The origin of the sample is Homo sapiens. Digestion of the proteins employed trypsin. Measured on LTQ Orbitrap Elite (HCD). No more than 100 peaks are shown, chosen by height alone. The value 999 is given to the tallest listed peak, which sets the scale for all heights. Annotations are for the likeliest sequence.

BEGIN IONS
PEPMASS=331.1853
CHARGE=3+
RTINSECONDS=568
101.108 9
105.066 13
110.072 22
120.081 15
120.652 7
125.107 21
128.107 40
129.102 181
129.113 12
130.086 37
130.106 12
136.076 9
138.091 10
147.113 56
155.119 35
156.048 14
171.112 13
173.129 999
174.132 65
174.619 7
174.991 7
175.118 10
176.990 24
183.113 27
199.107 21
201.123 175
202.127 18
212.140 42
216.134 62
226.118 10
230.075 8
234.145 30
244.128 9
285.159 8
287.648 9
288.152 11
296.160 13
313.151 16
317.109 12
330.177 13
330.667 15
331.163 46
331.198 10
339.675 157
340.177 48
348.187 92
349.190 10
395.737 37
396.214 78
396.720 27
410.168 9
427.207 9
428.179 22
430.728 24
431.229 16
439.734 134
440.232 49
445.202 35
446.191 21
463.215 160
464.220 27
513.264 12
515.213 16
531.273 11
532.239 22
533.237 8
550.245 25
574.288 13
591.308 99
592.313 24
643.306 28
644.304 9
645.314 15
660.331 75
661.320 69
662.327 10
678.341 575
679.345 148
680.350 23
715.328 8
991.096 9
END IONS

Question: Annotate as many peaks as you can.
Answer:
101.11 → Imm-K
129.10 → y_1-H2O
130.09 → y_1-NH3
130.11 → y_1-H2O isotope
147.11 → y_1
173.13 → a_2
174.13 → a_2 isotope
183.11 → b_2-H2O
201.12 → b_2
202.13 → b_2 isotope
216.13 → y_2-H2O
234.15 → y_2
244.13 → internal KD
287.65 → y_5-NH3 2+
296.16 → y_5 2+
313.15 → internal SKD-H2O
317.11 → internal DNS
330.18 → y_3-H2O
331.16 → internal SKD
339.68 → y_6 2+
340.18 → y_6 2+ isotope
348.19 → y_3
349.19 → y_3 isotope
396.21 → y_7 2+
396.72 → y_7 2+ isotope
430.73 → y_8-H2O 2+
431.23 → y_8-H2O 2+ isotope
439.73 → y_8 2+
440.23 → y_8 2+ isotope
445.20 → y_4-H2O
446.19 → y_4-NH3
463.22 → y_4
464.22 → y_4 isotope
574.29 → y_5-NH3
591.31 → y_5
592.31 → y_5 isotope
660.33 → y_6-H2O
661.32 → y_6-NH3
662.33 → y_6-NH3 isotope
678.34 → y_6
679.35 → y_6 isotope
680.35 → y_6 2nd isotope

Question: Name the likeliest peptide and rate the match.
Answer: LSISKDNSK
Confidence: 0.98

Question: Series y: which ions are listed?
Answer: y1, y2, y3, y4, y5, y6, y7 and y8.